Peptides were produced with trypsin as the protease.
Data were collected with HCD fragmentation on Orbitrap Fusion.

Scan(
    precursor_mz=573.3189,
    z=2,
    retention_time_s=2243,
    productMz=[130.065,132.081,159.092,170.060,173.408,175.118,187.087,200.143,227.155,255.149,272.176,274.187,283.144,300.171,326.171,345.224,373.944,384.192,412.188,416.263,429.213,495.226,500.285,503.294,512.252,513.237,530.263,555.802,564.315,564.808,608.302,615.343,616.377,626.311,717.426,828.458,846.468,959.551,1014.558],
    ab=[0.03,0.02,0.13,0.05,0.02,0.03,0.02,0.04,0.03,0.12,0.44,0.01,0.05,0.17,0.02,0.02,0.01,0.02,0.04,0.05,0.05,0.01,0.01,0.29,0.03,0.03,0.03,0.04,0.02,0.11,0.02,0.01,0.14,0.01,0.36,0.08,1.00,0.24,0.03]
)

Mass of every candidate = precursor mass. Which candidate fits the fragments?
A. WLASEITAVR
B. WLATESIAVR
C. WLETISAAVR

Option: C; peptide: WLETISAAVR. b and y ions with a match: 6 for A, 6 for B and 12 for C.

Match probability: 0.99
Fragment annotation: y1 (175.118); y2 (274.187); y3 (345.224); y4 (416.263); y5 (503.294); y6 (616.377); y7 (717.426); y8 (846.468); y9 (959.551); b2 (300.171); b3 (429.213); b4 (530.263); y8-H2O (828.458); b4-H2O (512.252); a2 (272.176); p-H2O^2 (564.315); p-NH3^2 (564.808); immonium W (159.092)